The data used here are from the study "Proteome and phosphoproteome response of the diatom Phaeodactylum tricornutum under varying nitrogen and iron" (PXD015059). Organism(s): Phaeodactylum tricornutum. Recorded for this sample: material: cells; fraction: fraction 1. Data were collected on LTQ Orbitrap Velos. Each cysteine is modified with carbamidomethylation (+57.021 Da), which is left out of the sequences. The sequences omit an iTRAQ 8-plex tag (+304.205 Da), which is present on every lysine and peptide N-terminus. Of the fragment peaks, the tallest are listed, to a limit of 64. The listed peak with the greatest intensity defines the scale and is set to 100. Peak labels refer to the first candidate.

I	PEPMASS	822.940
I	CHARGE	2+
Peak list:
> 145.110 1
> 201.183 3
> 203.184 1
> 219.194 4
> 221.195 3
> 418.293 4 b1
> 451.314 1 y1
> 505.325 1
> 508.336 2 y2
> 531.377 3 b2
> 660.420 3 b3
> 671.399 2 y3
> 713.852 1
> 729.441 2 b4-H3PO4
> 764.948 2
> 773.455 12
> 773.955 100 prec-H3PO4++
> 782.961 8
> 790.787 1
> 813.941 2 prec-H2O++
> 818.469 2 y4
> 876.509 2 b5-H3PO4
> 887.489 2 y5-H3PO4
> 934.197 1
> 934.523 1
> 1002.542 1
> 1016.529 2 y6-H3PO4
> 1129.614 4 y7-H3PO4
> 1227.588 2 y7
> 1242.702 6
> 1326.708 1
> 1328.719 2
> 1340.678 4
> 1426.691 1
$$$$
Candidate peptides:
1. LLES(ph)FYGK (confidence 99%)
Cleavages seen: 7 of 7 | Neutral mass: 1643.865 Da | Order not fixed by the main ion series: none